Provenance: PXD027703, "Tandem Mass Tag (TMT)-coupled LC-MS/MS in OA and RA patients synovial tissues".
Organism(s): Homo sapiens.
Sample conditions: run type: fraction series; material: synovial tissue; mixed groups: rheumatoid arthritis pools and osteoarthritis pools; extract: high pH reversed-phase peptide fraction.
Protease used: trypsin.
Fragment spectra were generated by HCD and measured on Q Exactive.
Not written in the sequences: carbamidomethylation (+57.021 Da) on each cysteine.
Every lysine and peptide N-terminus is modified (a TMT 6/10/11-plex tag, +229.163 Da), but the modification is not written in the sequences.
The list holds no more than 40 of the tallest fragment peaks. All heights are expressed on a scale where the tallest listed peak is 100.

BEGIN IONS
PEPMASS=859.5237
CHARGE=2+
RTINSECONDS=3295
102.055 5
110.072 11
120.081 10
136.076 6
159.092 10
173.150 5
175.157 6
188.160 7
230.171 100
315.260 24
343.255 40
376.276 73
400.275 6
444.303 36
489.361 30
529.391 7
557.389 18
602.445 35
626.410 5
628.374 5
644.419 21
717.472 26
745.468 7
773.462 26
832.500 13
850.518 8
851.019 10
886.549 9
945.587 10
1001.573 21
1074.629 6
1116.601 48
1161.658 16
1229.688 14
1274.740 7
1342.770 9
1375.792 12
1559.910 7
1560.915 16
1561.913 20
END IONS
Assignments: y1 = 376.28; y2 = 489.36; y3 = 602.45; y4 = 717.47; y5 = 832.50; y6 = 945.59; y7 = 1074.63; y8 = 1161.66; y9 = 1274.74; y10 = 1375.79; b1 = 343.26; b2 = 444.30; b3 = 557.39; b4 = 644.42; b5 = 773.46; b6 = 886.55; b7 = 1001.57; b8 = 1116.60; b9 = 1229.69; b10 = 1342.77; b4-H2O = 626.41; a1 = 315.26; a3 = 529.39; a5 = 745.47; parent-H2O++ = 850.52; immonium E = 102.06; cleaved tag = 230.17; parent-H2O++ isotope = 851.02
Candidate sequences:
1. LTLSELDDIIK, probability 99%
Monoisotopic mass: 1717.0279 Da | Precursor error: +2.9 ppm | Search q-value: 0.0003 | From protein: Laminin subunit alpha-4 (LAMA4, Q16363) | Location: 546-556 | Neutral mass: 1717.033 Da | Order not shown by the fragments: none